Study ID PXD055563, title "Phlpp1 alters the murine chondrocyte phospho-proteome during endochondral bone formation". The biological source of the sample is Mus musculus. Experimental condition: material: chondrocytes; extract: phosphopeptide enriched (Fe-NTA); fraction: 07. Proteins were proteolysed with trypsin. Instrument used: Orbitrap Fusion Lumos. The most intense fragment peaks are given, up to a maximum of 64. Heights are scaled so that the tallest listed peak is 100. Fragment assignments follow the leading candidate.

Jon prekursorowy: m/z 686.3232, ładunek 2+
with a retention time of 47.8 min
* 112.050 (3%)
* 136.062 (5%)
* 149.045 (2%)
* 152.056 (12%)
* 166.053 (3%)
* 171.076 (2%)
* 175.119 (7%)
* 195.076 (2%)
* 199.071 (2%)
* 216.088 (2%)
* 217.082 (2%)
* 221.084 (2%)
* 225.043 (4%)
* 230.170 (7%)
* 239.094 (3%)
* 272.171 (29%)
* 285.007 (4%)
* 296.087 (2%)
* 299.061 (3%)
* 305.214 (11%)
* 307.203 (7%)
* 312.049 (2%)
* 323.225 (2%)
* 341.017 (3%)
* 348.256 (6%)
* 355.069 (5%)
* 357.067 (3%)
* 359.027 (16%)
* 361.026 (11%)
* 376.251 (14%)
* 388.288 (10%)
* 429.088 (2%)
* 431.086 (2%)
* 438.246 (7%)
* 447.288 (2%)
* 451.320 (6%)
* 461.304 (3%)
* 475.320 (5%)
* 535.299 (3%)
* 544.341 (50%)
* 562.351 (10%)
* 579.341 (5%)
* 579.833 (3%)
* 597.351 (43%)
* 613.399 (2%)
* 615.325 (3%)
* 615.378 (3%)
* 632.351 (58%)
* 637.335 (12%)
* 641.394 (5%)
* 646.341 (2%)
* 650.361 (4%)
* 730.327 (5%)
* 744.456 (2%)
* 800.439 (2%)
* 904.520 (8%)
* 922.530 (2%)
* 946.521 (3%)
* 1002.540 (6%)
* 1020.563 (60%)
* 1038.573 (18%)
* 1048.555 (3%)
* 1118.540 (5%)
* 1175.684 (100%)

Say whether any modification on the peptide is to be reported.
Yes. To be listed: a TMTpro tag on the N-terminus, phosphorylation on S3 and phosphorylation on S7.

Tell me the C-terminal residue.
It is arginine (R).

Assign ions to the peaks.
175.119 [y1], 272.171 [y2], 305.214 [whole tag], 348.256 [a1], 376.251 [b1], 438.246 [y4-98], 475.320 [b2], 535.299 [y5-98], 544.341 [b3-98], 632.351 [y6-98], 637.335 [parent-98^2], 641.394 [b4-98], 730.327 [y6]

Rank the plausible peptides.
#1 [+304.2071]-AVS[+79.9663]PPPS[+79.9663]PR	firm, 99%

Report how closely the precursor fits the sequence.
The expected m/z is 686.3233, making the error -0.2 ppm.

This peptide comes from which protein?
Trinucleotide repeat-containing gene 18 protein (Tnrc18, Q80WC3), residues 915 to 923.